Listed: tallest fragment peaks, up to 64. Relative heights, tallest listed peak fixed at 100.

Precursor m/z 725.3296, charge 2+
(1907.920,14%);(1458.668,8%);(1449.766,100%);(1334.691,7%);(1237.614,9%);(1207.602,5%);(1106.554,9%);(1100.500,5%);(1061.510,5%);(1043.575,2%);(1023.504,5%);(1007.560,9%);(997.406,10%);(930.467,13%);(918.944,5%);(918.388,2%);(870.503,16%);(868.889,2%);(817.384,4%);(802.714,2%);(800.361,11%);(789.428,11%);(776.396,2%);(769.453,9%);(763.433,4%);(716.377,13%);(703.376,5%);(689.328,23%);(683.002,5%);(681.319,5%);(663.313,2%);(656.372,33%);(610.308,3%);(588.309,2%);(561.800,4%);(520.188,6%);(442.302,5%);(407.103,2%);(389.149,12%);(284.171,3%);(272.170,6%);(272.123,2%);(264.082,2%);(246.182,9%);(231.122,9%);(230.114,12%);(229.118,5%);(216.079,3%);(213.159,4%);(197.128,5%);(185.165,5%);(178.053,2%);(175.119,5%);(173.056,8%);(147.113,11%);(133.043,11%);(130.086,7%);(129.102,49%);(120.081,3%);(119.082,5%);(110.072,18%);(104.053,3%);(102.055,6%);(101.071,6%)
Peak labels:
101.071: imm(Q)
102.055: imm(E)
104.053: imm(M)
129.102: y1-H2O
130.086: y1-NH3
133.043: imm(C(cam))
147.113: y1
229.118: b2
246.182: y2
389.149: b3
520.188: b4
689.328: y6
800.361: y7-NH3
817.384: y7
930.467: y8
1061.510: y9
First choice: IDC(+57.02)MLQGPC(+57.02)EVK
Estimated confidence: 0.99
Modified residues: carbamidomethylation on C3 and carbamidomethylation on C9
Precursor mass error: -1.1 ppm
Order taken from the database: I1-D2, G7-E10

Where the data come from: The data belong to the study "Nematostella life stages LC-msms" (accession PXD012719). This one is from Nematostella vectensis. enzyme=trypsin. Spectrometer: Q Exactive. Charge deconvolution was applied to those fragments whose charge was readable.